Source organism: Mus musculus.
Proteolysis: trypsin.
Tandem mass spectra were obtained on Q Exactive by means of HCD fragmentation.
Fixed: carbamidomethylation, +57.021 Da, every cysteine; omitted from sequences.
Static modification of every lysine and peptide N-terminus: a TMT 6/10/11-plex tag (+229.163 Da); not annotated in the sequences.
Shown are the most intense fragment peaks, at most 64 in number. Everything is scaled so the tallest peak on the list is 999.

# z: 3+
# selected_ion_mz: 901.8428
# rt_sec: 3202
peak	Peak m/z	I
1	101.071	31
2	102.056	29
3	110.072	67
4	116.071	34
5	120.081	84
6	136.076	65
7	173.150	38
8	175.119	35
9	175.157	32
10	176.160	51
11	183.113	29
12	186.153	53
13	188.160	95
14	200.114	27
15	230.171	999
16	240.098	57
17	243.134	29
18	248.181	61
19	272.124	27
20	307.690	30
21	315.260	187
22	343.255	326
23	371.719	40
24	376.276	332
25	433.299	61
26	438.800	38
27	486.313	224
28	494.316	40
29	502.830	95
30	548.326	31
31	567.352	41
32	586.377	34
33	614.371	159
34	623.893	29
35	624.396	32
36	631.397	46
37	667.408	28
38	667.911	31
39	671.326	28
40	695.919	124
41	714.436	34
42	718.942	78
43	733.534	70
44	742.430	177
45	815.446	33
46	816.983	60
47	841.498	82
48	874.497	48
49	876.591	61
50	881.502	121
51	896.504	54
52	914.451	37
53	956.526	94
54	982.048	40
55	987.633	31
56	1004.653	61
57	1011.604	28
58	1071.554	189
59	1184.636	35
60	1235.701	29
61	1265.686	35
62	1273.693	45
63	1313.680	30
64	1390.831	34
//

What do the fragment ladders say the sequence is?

At charge 3+, a precursor m/z of 901.8428 gives a neutral mass of 2702.507 Da.

y ions: C-terminus first, starting mass water plus a proton (19.018):
y1 376.276: +357.258 = K(+229.16)
y2 733.534: +357.258 = K(+229.16)
y3 876.591: +143.057 = E(+14.02)
y4 1004.653: +128.062 = Q
y ion 1390.831: +386.178 = a gap (residues unknown)
Remainder from the last y ion to MH+: 1312.68 = a gap (residues unknown)

From the N-terminus, the b series, with one proton (1.007) as its origin:
b1 343.255: +342.248 = L/I with the terminal +229.16
b2 486.313: +143.058 = E(+14.02)
b3 614.371: +128.058 = Q
b4 742.430: +128.059 = Q
b5 841.498: +99.068 = V
b6 956.526: +115.028 = D
b7 1071.554: +115.028 = D
b8 1184.636: +113.082 = L/I
b9 1313.680: +129.044 = E

Putting the steps together: LE(me)QQVDDLE<gap 386.178>QE(me)KK. This is not a full sequence. Mass does not tell L from I, so L stands for either.

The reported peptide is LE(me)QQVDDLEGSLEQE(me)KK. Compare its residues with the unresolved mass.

386.178 Da is GSLE, whose residues add up to 386.180.
Peptide mass: 2702.495 Da (calculated).

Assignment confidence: highly likely
Labelled peaks: 101.071 imm. Q, 102.056 imm. E, 230.171 intact tag, 243.134 internal LE, 272.124 internal E(me)Q, 315.260 a1, 343.255 b1, 376.276 y1, 438.800 y3(2+), 486.313 b2, 494.316 y4-17(2+), 502.830 y4(2+), 567.352 y5(2+), 586.377 a3, 614.371 b3, 623.893 y6(2+), 624.396 y6(2+) 13C, 667.408 y7(2+), 667.911 y7(2+) 13C, 695.919 y8(2+), 714.436 a4, 733.534 y2, 742.430 b4, 816.983 y10(2+), 841.498 b5, 874.497 y11(2+), 876.591 y3, 956.526 b6, 987.633 y4-17, 1004.653 y4, 1071.554 b7, 1184.636 b8, 1313.680 b9, 1390.831 y8